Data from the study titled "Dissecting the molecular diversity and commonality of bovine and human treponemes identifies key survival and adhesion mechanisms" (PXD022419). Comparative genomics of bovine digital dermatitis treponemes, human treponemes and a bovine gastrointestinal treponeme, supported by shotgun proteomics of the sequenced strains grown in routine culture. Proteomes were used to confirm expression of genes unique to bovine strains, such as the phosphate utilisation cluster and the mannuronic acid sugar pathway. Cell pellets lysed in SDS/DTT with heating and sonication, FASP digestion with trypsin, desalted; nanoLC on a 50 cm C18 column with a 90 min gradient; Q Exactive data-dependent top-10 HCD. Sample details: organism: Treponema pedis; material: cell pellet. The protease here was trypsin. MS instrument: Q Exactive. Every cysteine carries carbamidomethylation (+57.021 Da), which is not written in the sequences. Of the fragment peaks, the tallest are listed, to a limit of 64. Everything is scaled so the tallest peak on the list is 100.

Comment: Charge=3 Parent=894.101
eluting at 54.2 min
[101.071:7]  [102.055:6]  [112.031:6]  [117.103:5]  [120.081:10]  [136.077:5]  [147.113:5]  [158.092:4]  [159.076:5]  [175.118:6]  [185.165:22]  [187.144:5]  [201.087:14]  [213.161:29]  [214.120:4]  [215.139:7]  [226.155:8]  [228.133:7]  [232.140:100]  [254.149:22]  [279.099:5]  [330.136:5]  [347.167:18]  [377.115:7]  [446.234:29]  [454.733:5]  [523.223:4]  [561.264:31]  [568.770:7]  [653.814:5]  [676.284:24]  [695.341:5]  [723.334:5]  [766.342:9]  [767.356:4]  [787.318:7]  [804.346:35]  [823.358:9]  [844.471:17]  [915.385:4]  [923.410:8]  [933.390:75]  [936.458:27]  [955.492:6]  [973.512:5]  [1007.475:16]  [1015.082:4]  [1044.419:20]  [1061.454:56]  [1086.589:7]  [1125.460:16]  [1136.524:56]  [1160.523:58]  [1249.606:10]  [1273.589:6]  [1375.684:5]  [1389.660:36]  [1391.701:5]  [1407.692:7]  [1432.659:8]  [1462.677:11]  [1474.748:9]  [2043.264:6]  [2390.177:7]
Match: GGVSEAQHGIAELGTIVQEQDDVDGR (secure)
Modified residues: none | Molecular formula: C110H178N34O44 | Calculated monoisotopic mass: 2679.2736 Da | Explained intensity: 79% | Cleavages seen: 19 of 25 | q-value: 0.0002 | Neutral mass: 2679.281 Da | Order taken from the database: G1-V3, S4-H8
Identified fragments: [(101.071, "imm(Q)"), (102.055, "imm(E)"), (158.092, "y1-NH3"), (159.076, "int GT"), (175.118, "y1"), (185.165, "int IV-CO"), (187.144, "int TI-CO"), (201.087, "int EA"), (213.161, "int IV"), (214.120, "b3"), (215.139, "int TI"), (228.133, "int VQ"), (232.140, "y2"), (330.136, "y3-NH3"), (347.167, "y3"), (446.234, "y4"), (561.264, "y5"), (568.770, "b12²⁺"), (653.814, "b14²⁺"), (676.284, "y6"), (695.341, "b15-H2O²⁺"), (766.342, "b8"), (787.318, "y7-NH3"), (804.346, "y7"), (823.358, "b9"), (915.385, "y8-H2O"), (933.390, "y8"), (936.458, "b10"), (1007.475, "b11"), (1044.419, "y9-NH3"), (1061.454, "y9"), (1136.524, "b12"), (1160.523, "y10"), (1249.606, "b13"), (1273.589, "y11"), (1389.660, "b15-H2O"), (1407.692, "b15")]